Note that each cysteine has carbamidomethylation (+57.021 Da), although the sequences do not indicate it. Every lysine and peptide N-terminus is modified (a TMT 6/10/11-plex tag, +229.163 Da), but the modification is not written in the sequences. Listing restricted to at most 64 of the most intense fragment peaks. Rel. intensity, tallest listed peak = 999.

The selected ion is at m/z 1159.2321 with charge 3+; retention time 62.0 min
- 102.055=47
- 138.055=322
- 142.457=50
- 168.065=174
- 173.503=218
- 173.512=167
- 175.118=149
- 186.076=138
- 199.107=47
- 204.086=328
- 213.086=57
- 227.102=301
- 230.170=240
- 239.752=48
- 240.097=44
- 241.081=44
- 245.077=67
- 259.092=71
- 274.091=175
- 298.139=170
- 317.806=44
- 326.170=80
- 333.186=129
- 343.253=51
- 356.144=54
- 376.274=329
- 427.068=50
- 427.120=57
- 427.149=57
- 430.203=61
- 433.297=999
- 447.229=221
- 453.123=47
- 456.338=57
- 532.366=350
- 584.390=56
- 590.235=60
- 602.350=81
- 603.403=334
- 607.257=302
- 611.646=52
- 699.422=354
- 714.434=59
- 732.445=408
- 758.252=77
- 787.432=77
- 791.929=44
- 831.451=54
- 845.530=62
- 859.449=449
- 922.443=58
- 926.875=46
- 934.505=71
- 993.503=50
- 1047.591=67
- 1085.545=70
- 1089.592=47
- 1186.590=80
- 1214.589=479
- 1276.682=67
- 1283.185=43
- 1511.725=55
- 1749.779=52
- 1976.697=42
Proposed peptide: ILQDCPEEPEAINDEEQFDEIEAVGK (prob. 99%)
Mods: only the fixed ones | Calculated mass: 3474.6754 Da | Precursor mass error: -0.3 ppm | Source protein: SEC14 domain and spectrin repeat-containing protein 1 (SESTD1, Q86VW0) | Protein's organism: Homo sapiens | Precursor neutral mass: 3474.674 Da
Marked peaks: 102.055 immonium E, 199.107 int(PE-CO), 227.102 int(PE), 230.170 intact tag, 241.081 int(EE-H2O), 245.077 int(DE), 259.092 int(EE), 298.139 int(PEA), 343.253 b1, 356.144 int(PEE), 376.274 y1, 433.297 y2, 456.338 b2, 532.366 y3, 584.390 b3, 603.403 y4, 699.422 b4, 714.434 y5-H2O, 732.445 y5, 845.530 y6, 859.449 b5, 1085.545 b7, 1089.592 y8, 1186.590 a8, 1214.589 b8, 1511.725 b11

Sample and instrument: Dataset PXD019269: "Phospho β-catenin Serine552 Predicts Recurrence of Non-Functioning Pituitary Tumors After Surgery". The sample was prepared from Homo sapiens. SDS lysis of frozen tumour tissue, pooling per subgroup, trypsin digestion, TMT 4-plex labelling, basic pH RP fractionation into 12 fractions, TiO2 phosphopeptide enrichment; nanoLC-MS/MS on Orbitrap Fusion/Velos, HCD, data-dependent. Digestion: trypsin. Fragmentation method: HCD.